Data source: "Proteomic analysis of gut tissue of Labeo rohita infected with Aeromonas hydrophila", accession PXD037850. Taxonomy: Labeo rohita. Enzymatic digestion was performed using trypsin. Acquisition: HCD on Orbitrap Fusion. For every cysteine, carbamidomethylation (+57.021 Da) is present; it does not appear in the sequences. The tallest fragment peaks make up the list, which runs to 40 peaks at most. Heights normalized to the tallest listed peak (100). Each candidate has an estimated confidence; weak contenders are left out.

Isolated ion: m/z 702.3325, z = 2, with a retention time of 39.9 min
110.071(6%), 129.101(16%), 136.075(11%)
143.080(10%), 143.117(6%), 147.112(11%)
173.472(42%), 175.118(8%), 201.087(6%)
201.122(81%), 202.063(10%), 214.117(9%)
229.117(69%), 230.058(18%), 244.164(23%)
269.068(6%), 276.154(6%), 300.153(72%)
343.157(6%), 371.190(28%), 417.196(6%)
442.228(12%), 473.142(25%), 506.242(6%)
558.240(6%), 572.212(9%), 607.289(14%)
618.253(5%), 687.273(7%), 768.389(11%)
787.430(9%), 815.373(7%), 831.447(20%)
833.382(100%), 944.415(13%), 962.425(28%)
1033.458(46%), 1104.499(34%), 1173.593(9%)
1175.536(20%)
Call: DLAAAEPETTEEK [firm, 99%]
Chemical formula: C58H94N14O26
Monoisotopic mass: 1402.6464 Da
Share of listed intensity explained: 73%
Cleavages seen: 9 of 12
Order taken from the database: D1-L2, P7-E8, T10-E11
Peak identities:
129.10 y1-H2O
143.08 internal AA
147.11 y1
201.09 internal AE
201.12 a2
214.12 internal AAA
229.12 b2
276.15 y2
300.15 b3
343.16 internal AAAE
371.19 b4
417.20 y7^2
442.23 b5
506.24 y4
558.24 internal PETTE
607.29 y5
815.37 y7-H2O
833.38 y7
944.42 y8-H2O
962.43 y8
1033.46 y9
1104.50 y10
1175.54 y11